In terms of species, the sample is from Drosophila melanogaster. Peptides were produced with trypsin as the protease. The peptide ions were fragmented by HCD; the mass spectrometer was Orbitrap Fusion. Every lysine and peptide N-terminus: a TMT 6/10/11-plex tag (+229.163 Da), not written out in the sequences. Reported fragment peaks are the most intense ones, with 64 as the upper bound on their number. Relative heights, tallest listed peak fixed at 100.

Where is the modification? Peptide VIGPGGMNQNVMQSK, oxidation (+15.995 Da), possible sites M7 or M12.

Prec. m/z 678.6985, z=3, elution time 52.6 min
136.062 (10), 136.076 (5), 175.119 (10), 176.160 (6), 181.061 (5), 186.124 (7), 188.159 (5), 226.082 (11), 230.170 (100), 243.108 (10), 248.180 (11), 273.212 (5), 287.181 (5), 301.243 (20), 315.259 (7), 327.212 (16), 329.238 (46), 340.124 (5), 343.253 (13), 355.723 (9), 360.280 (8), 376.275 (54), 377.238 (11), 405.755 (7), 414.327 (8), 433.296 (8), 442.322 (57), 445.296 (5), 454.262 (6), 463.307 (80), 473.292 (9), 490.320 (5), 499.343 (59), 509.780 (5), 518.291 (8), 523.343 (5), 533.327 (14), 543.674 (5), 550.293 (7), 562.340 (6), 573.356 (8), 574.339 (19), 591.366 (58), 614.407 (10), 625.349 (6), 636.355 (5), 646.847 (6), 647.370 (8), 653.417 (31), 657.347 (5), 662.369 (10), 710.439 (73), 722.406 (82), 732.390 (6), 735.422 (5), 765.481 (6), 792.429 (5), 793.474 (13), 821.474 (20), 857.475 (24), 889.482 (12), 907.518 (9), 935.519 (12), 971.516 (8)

Modified at M7: VIGPGGM(+15.99)NQNVMQSK. Judged by y4 at 722.406, y5 at 821.474 and b7 at 857.475, the fit is to M7 and not to M12.

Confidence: secure, 99%
What each peak is: 376.275 y1, 463.307 y2, 591.366 y3, 722.406 y4, 821.474 y5, 935.519 y6, 329.238 b1, 442.322 b2, 499.343 b3, 653.417 b5, 710.439 b6, 857.475 b7, 971.516 b8, 445.296 y2-H2O, 573.356 y3-H2O, 574.339 y3-NH3, 287.181 y3-H2O²⁺, 793.474 b7-CH4SO, 907.518 b8-CH4SO, 301.243 a1, 414.327 a2, 243.108 internal NQ, 230.170 tag ion